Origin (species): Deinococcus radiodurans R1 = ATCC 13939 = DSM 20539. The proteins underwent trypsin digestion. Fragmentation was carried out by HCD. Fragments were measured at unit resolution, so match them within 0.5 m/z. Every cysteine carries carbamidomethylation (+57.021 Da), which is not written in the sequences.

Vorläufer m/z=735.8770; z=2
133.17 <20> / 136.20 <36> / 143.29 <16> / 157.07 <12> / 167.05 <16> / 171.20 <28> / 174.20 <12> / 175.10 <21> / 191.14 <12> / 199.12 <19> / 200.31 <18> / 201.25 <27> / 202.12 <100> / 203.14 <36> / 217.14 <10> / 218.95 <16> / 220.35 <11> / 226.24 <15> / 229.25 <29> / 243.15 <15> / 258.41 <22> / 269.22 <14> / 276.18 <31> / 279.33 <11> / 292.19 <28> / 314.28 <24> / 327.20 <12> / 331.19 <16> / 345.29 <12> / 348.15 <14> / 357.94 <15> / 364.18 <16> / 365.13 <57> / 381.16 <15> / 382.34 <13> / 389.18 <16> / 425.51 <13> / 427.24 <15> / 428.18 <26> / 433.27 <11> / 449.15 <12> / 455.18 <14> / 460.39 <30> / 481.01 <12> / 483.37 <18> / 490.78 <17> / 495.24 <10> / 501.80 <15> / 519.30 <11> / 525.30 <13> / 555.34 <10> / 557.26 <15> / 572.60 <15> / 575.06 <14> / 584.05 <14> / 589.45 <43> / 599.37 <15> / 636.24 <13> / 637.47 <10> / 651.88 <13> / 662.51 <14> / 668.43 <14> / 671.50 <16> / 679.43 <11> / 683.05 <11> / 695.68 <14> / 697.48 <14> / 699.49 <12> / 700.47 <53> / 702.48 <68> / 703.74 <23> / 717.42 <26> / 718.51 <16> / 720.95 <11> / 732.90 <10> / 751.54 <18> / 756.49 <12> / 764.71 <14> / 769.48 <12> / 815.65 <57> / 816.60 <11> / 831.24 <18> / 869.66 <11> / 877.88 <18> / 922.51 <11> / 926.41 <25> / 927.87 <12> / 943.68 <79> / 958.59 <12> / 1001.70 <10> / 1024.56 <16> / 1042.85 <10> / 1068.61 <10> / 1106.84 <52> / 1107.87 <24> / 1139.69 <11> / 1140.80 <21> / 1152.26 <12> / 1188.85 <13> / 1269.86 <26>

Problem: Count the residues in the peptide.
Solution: 12 residues long.

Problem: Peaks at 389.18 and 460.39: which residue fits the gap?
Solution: Subtraction gives 71.21, which matches the residue mass of alanine (A) (71.04).

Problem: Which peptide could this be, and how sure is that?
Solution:
1. SNYYQILEAIEK [very high, 99%]

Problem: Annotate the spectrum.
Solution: b2 at 202.12; y8 at 943.68; y6 at 702.48; y7 at 815.65; b3 at 365.13; y9 at 1106.84; y5 at 589.45; Imm-Y at 136.20; y2 at 276.18; y4 at 460.39; y10 at 1269.86; y9 M+1 at 1107.87; b6-H2O at 751.54; y3 at 389.18; b3-NH3 at 348.15; a2 at 174.20; b6 at 769.48; y7 M+1 at 816.60

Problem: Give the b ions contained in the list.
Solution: b2, b3 and b6.

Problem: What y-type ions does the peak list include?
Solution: y2, y3, y4, y5, y6, y7, y8, y9 and y10.

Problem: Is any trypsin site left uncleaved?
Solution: No, none.

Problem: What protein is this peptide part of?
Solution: Citrate synthase (gltA, Q9RWB2), residues 286 to 297.